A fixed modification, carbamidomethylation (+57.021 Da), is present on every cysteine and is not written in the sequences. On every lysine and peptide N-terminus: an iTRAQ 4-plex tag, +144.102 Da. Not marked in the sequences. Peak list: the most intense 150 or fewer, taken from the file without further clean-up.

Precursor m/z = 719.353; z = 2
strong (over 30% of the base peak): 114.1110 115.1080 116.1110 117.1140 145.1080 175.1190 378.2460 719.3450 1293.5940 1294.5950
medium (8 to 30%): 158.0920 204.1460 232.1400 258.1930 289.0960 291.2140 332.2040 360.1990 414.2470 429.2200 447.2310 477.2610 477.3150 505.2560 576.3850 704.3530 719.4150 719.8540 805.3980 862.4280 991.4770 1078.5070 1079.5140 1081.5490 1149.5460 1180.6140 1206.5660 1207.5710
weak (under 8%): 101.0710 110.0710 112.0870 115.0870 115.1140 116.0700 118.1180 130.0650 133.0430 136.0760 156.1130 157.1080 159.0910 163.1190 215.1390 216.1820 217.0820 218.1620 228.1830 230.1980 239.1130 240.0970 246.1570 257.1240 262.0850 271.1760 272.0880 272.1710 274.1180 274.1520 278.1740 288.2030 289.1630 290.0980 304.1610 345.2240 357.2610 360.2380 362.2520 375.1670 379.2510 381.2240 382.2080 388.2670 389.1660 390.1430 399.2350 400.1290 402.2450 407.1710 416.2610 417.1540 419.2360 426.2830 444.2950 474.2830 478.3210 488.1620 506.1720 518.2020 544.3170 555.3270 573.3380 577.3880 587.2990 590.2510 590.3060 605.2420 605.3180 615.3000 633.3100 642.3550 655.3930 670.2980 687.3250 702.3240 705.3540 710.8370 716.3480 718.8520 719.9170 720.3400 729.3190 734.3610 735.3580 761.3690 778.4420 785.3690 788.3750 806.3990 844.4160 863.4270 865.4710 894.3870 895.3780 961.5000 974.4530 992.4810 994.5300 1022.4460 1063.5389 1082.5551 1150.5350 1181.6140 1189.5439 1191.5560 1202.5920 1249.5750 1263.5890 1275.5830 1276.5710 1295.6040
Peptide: SGASWTCQQLR, 99%
Modifications: only the fixed ones | Chemical formula: C57[13C]3H96N19[15N]O19S | Intensity explained: 58% | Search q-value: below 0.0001 | Protein match: Large ribosomal subunit protein uL29m (Mrpl47, Q8K2Y7) | Position in protein: 83-93 | Observed mass: 1436.691 Da | Stretches of unproven order: none
Peak identities:
- 175.1190: y1
- 288.2030: y2
- 416.2610: y3
- 544.3170: y4
- 704.3530: y5
- 805.3980: y6
- 991.4770: y7
- 1078.5070: y8
- 1149.5460: y9
- 1206.5660: y10
- 232.1400: b1
- 289.1630: b2
- 360.1990: b3
- 447.2310: b4
- 633.3100: b5
- 734.3610: b6
- 894.3870: b7
- 1022.4460: b8
- 1263.5890: b10
- 157.1080: y1-H2O
- 158.0920: y1-NH3
- 271.1760: y2-NH3
- 399.2350: y3-NH3
- 687.3250: y5-NH3
- 788.3750: y6-NH3
- 974.4530: y7-NH3
- 1189.5439: y10-NH3
- 429.2200: b4-H2O
- 615.3000: b5-H2O
- 716.3480: b6-H2O
- 204.1460: a1
- 332.2040: a3
- 419.2360: a4
- 605.3180: a5
- 710.8370: precursor-NH3²⁺
- 375.1670: internal SWT
- 390.1430: internal TCQ
- 417.1540: internal CQQ
- 518.2020: internal TCQQ
- 101.0710: Imm-Q
- 112.0870: Imm-R-NH3
- 133.0430: Imm-C(cam)
- 159.0910: Imm-W
- 145.1080: intact tag
- 114.1110: reporter ion
- 115.1080: reporter ion
- 115.1140: reporter ion
- 116.1110: reporter ion
- 117.1140: reporter ion
- 118.1180: reporter ion+i
- 705.3540: y5+i
- 735.3580: b6+i
- 806.3990: y6+i
- 992.4810: y7+i
- 1079.5140: y8+i
- 1207.5710: y10+i

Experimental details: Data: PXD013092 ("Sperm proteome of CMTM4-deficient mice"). organism=Mus musculus. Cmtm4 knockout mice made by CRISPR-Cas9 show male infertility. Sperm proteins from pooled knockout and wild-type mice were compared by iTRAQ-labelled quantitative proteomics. Sample details: material: sperm; itraq mix: Cmtm4 knockout and wild type. The protease here was trypsin. Data acquired on Q Exactive.